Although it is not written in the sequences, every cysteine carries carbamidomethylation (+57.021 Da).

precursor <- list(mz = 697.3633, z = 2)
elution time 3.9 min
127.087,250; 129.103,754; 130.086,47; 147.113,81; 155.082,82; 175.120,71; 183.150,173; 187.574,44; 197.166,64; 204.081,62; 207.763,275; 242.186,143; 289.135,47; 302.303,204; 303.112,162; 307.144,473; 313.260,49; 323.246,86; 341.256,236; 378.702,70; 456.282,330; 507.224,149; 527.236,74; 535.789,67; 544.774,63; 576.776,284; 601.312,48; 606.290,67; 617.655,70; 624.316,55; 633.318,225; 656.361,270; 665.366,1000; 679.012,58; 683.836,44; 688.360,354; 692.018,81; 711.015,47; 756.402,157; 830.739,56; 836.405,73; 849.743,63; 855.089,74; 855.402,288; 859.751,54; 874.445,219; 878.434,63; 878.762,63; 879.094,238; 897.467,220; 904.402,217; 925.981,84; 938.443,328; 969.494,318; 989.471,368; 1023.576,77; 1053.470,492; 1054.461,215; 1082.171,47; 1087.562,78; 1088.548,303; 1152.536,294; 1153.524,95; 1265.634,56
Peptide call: KLVN(deam)GKM(ox)VAECK
Certainty: secure
Mods: deamidation on N4 and oxidation on M7 | Calculated mass: 1392.7105 Da | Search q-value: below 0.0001 | Protein: Myelin P2 protein (PMP2, P02689) | Organism: Homo sapiens | Neutral mass: 1392.712 Da
Labelled peaks: {"129.103": "y1-H2O", "130.086": "y1-NH3", "147.113": "y1", "242.186": "b2", "289.135": "y2-H2O", "307.144": "y2", "313.260": "a3", "323.246": "b3-H2O", "341.256": "b3", "456.282": "b4", "507.224": "y4", "527.236": "y9²⁺", "535.789": "b10-NH3²⁺", "544.774": "y10-CH4SO²⁺", "576.776": "y10²⁺", "601.312": "y11-CH4SO²⁺", "606.290": "y5", "624.316": "b11²⁺", "633.318": "y11²⁺", "665.366": "precursor-CH4SO²⁺", "688.360": "precursor-H2O²⁺", "874.445": "y8-CH4SO", "938.443": "y8", "989.471": "y9-CH4SO", "1053.470": "y9", "1087.562": "b10", "1088.548": "y10-CH4SO", "1152.536": "y10", "1265.634": "y11"}

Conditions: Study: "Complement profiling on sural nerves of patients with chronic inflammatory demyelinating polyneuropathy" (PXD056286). The sample comes from Homo sapiens. The sample: material: sural nerve. Digestion protease: trypsin. Fragmentation was carried out by HCD, with Q Exactive HF as the instrument.